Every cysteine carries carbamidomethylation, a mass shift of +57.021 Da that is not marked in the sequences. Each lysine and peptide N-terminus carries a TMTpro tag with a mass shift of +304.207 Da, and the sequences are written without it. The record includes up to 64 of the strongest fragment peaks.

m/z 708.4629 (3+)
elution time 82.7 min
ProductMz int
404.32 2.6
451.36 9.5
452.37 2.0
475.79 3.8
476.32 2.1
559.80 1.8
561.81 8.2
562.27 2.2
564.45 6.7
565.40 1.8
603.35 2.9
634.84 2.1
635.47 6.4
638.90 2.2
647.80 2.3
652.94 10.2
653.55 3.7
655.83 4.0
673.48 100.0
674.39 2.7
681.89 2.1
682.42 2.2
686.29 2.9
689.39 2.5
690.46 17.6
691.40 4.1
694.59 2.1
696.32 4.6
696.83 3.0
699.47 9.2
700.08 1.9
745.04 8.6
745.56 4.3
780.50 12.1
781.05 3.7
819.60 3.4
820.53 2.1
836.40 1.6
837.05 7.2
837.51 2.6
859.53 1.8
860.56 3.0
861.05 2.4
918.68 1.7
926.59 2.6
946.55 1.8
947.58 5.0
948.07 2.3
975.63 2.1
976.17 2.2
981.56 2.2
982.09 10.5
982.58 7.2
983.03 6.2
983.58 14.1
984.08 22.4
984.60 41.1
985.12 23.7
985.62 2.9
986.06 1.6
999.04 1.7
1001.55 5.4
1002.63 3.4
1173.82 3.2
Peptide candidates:
#1 VGGKPASVLAALK (prob. 0.90)
Modified residues: only the fixed ones
Molecular formula: C79[13C]21H174N18[15N]6O24
Mass error: +0.4 ppm
Bond coverage: 7 of 12
Protein: INTEGRAL MEMBRANE PROTEIN (Rhomboid family) (KY5_6857c, A0A291QKA7)
Species: Streptomyces formicae
Order taken from the database: G2-K4, P5-S7, L9-A10
Peak assignments: 404.32 is b1, 451.36 is y1, 452.37 is y1 isotope, 564.45 is y2, 565.40 is y2 isotope, 635.47 is y3, 652.94 is b8++, 745.04 is b10++, 780.50 is b11++, 819.60 is y5, 820.53 is y5 isotope, 837.05 is b12++, 860.56 is y12++, 918.68 is y6, 1173.82 is y9

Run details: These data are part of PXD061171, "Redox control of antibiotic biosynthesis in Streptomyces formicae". Species of origin: Streptomyces formicae. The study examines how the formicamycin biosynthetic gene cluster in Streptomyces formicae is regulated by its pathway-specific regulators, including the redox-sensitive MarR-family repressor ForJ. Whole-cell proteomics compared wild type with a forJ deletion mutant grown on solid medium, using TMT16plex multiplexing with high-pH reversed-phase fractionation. Sample details: material: whole-cell biomass; medium: SFM agar; time: 5 days growth. Peptides were generated by digestion with trypsin. MS2 spectra: CID, acquired on Orbitrap Eclipse. MS2 resolution: low (0.5 m/z tolerance).